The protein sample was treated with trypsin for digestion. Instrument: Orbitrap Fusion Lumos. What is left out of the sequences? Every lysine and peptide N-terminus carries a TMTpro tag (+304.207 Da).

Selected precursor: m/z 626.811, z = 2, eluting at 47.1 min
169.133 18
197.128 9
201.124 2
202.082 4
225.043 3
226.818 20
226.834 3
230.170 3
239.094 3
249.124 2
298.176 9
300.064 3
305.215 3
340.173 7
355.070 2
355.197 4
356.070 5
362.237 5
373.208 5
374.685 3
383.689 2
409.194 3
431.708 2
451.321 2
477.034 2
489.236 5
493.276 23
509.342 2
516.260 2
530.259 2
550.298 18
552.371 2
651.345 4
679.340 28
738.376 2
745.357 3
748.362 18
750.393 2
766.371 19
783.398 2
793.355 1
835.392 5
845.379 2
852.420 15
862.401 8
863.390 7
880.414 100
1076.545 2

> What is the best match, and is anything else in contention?
  GMGESNPVTG | confident

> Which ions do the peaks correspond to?
373.208: y4
362.237: b1
493.276: b2
550.298: b3
679.340: b4
766.371: b5
880.414: b6
1076.545: b8
355.197: y4-H2O
748.362: b5-H2O
862.401: b6-H2O
863.390: b6-NH3
651.345: a4
738.376: a5
852.420: a6
169.133: int(PV-CO)
197.128: int(PV)
201.124: int(VT)
202.082: int(SN)
298.176: int(PVT)
305.215: cleaved tag